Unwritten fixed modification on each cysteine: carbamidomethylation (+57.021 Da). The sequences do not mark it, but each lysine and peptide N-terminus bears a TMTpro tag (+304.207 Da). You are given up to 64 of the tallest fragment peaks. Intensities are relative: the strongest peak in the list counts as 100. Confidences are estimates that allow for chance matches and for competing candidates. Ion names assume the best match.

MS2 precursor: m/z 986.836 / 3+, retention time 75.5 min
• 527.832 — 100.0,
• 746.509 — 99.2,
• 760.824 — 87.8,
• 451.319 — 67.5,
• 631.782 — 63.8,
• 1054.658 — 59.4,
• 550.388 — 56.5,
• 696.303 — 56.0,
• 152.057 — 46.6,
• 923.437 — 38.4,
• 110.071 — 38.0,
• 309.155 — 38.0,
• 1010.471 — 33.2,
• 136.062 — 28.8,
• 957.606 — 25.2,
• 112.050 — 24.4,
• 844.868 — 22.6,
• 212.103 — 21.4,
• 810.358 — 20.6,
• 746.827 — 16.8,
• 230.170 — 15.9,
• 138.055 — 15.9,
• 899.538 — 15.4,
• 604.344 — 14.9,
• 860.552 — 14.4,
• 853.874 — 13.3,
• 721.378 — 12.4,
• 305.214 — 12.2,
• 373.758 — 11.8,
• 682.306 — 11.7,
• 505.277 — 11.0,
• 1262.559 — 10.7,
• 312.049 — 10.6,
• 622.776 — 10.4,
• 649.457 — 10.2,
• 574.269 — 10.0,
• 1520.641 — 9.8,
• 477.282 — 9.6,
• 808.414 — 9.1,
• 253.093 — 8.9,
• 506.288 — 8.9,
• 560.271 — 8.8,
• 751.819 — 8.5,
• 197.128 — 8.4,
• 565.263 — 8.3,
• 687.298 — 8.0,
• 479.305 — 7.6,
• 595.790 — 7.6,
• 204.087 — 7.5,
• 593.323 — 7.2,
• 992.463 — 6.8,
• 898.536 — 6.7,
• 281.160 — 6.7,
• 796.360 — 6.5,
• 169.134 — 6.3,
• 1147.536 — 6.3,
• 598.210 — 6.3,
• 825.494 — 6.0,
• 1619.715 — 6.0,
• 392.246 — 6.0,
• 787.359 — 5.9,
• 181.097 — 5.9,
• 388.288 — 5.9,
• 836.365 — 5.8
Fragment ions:
* 110.071 = H immonium
* 169.134 = int(PV-CO)
* 197.128 = int(PV)
* 212.103 = int(PN)
* 253.093 = int(HD)
* 305.214 = tag ion
* 309.155 = int(PPN)
* 373.758 = y(4)++
* 392.246 = b(1)
* 451.319 = y(1)
* 479.305 = y(6)++
* 505.277 = int(PPNPV)
* 506.288 = b(2)
* 527.832 = y(7)++
* 550.388 = y(2)
* 565.263 = b(8)-H2O++
* 574.269 = b(8)++
* 593.323 = b(3)
* 604.344 = int(PPNPVV)
* 622.776 = b(9)-H2O++
* 631.782 = b(9)++
* 649.457 = y(3)
* 687.298 = b(10)-H2O++
* 696.303 = b(10)++
* 721.378 = b(4)
* 746.509 = y(4)
* 751.819 = b(11)-H2O++
* 760.824 = b(11)++
* 808.414 = b(5)
* 810.358 = b(12)++
* 844.868 = b(13)-H2O++
* 853.874 = b(13)++
* 860.552 = y(5)
* 923.437 = b(6)
* 957.606 = y(6)
* 992.463 = b(7)-H2O
* 1010.471 = b(7)
* 1054.658 = y(7)
* 1147.536 = b(8)
* 1262.559 = b(9)
* 1520.641 = b(11)
* 1619.715 = b(12)
Interpretation: SNSQSDSHDEEVSPTPPNPVVK
Certainty: 0.99
Modified residues: only the fixed ones; Formula: C113[13C]14H202N30[15N]4O46; Calculated monoisotopic mass: 2957.4864 Da; Matched intensity: 80%; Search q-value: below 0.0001; Observed mass: 2957.486 Da; Residues the ladder does not order: P14-T15

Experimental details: Species sampled: Homo sapiens. The protease used was trypsin. The instrument was Orbitrap Exploris 480, and the fragmentation method was HCD.